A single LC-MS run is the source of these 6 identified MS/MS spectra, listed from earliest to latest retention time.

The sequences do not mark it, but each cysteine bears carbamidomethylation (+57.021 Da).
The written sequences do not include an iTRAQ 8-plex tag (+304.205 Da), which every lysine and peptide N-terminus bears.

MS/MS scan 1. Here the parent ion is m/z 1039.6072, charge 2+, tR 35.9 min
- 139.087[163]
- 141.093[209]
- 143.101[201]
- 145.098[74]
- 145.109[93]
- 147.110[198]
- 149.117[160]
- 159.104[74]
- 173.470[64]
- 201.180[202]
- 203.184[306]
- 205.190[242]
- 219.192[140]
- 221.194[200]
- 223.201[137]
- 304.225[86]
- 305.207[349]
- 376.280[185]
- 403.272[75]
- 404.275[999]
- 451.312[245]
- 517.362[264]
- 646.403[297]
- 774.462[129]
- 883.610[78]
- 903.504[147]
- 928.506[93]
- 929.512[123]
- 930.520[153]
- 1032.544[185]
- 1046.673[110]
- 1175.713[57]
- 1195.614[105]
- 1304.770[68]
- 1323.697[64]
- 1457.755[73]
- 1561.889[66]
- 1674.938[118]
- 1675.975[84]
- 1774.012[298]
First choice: VLEQEEYKK
Match confidence: confident
Monoisotopic mass: 2077.2187 Da | Precursor mass error: -9.1 ppm | Cleavages seen: 8 of 8
Peak labels: a1+ (376.280), b1+ (404.275), y1+ (451.312), b2+ (517.362), b3+ (646.403), b4+ (774.462), y2+ (883.610), b5+ (903.504), b6+ (1032.544), y3+ (1046.673), y4+ (1175.713), b7+ (1195.614), y5+ (1304.770), y8+ (1674.938)

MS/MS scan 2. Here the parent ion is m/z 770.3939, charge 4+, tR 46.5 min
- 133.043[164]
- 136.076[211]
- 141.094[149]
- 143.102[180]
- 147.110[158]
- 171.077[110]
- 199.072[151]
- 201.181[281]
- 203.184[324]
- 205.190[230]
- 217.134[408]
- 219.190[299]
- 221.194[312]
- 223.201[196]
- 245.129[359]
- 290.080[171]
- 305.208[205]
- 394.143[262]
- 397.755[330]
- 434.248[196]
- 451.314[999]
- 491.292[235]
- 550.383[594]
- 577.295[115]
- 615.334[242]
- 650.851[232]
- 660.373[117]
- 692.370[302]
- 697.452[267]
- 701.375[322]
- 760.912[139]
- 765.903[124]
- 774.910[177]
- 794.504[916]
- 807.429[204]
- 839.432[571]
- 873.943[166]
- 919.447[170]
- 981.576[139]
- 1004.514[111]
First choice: EKDTM[Oxidation]ATFECETSEPFVK at M+1
Match confidence: confident
Monoisotopic mass: 3076.5501 Da | Cleavages seen: 11 of 17
Peak labels: immonium C(cam) (133.043), internal PF-CO (217.134), internal PF (245.129), internal EC (290.080), y4++ (397.755), y1+ (451.314), b3++ (491.292), y2+ (550.383), b5++ (615.334), b6++ (650.851), b7-H2O++ (692.370), y3+ (697.452), b7++ (701.375), b8-H2O++ (765.903), b8++ (774.910), y4+ (794.504), b9++ (839.432), b10++ (919.447), b3+ (981.576)

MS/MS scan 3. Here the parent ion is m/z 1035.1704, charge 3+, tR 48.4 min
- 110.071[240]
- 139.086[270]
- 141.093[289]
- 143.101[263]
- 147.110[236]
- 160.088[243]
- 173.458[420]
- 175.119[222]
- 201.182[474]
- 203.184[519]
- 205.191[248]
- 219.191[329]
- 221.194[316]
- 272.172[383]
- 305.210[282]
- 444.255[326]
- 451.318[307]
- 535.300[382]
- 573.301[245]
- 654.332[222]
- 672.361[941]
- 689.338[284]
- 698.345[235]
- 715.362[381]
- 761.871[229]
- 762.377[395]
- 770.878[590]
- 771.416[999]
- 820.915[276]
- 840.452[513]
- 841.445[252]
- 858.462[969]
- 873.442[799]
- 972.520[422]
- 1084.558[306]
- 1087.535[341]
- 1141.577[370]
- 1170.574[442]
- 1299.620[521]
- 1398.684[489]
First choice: TEHVSPEGPSSQVVEM[Oxidation]DVSNVEATPR at M+2
Match confidence: probable
Monoisotopic mass: 3100.4926 Da | Cleavages seen: 13 of 25
Peak labels: immonium H (110.071), y1+ (175.119), y2+ (272.172), y4+ (444.255), b2+ (535.300), y5+ (573.301), b10-H2O++ (654.332), b3+ (672.361), b12-H2O++ (761.871), b12-H2O++ iso1 (762.377), b12++ (770.878), b5-H2O+ (840.452), b5+ (858.462), y8+ (873.442), y9+ (972.520), b7+ (1084.558), y10+ (1087.535), b8+ (1141.577), y11-CH4SO+ (1170.574), y12-CH4SO+ (1299.620), y13-CH4SO+ (1398.684)

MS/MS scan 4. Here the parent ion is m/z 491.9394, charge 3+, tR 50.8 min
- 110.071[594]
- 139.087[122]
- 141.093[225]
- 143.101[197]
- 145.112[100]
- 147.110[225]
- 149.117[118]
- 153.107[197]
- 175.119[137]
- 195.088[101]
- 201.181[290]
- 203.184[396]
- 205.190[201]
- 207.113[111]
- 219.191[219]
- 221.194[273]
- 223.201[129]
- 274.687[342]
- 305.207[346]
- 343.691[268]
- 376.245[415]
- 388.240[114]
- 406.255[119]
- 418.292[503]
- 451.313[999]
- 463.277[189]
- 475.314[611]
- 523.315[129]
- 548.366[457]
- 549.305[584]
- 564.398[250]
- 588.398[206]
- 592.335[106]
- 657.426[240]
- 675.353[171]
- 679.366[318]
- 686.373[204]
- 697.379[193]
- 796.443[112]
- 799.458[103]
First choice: TGPN[Deamidated]LHGLFGR
Match confidence: probable
Monoisotopic mass: 1472.8043 Da | Precursor mass error: -5.4 ppm | Cleavages seen: 6 of 10
Peak labels: immonium H (110.071), y1+ (175.119), y6++ (343.691), b1+ (406.255), b2+ (463.277), y5+ (549.305), b4+ (675.353), y6+ (686.373), y7+ (799.458)

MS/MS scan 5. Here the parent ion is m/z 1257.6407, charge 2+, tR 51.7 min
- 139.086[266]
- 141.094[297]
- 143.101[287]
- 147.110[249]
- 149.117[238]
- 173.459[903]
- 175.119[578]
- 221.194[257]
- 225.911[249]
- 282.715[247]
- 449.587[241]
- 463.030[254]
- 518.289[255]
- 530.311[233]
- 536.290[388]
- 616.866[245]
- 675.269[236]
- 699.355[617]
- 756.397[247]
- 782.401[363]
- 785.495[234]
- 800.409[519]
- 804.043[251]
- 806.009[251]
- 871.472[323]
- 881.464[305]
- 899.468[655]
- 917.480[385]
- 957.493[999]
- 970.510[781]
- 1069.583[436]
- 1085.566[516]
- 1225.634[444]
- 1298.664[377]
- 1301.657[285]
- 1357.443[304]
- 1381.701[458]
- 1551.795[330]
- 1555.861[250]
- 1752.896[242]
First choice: SGSYTVAVM[Oxidation]NVGAPAAGMNAAVR
Match confidence: confident
Monoisotopic mass: 2513.2673 Da | Precursor mass error: -0.2 ppm | Cleavages seen: 11 of 22
Peak labels: y1+ (175.119), b3-H2O+ (518.289), y5+ (530.311), b3+ (536.290), b4+ (699.355), b5-H2O+ (782.401), b5+ (800.409), b6-H2O+ (881.464), b6+ (899.468), y10+ (957.493), b7+ (970.510), b8+ (1069.583), y12+ (1085.566), precursor-CH4SO++ (1225.634), y14+ (1298.664), y15-CH4SO+ (1381.701)

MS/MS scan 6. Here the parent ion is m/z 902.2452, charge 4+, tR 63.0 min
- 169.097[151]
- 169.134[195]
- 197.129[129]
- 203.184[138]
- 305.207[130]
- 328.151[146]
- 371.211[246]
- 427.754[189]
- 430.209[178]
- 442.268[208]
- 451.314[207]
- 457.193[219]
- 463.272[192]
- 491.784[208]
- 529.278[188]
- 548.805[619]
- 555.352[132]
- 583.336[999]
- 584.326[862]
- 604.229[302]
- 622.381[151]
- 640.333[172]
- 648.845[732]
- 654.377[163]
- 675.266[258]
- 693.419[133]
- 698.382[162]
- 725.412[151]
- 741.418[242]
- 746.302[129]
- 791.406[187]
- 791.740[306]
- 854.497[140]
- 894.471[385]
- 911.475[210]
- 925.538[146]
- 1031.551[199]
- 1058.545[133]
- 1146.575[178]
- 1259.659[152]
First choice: HIADLAGNAEVILPVPAFNVIN[Deamidated]GGSHAGNK at M+1
Match confidence: probable
Monoisotopic mass: 3603.9623 Da | Cleavages seen: 17 of 29
Peak labels: internal PA (169.097), internal PV-CO (169.134), internal PV (197.129), b4++ (371.211), b5++ (427.754), internal PAFN (430.209), b1+ (442.268), y1+ (451.314), b6++ (463.272), b7++ (491.784), internal PAFNV (529.278), b8++ (548.805), b2+ (555.352), b9++ (584.326), y3+ (622.381), b10-NH3++ (640.333), b10++ (648.845), y4+ (693.419), b11++ (698.382), b4+ (741.418), b5+ (854.497), y15++ (894.471), b6+ (925.538), y8+ (1031.551), y9+ (1146.575), y10+ (1259.659)

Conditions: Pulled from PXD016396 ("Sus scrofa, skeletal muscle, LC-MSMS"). In terms of species, the sample is from Sus scrofa domesticus. Experimental condition: run type: fraction series; strain: Duroc x Landrace x Large White crossbred; material: longissimus dorsi skeletal muscle; multiplexed diets: control (1.31% lysine), lysine deficiency (0.83% lysine), lysine rescue, pooled reference; fraction: 8. Peptides were generated by digestion with trypsin. Fragmentation by HCD; spectra measured on Orbitrap Fusion.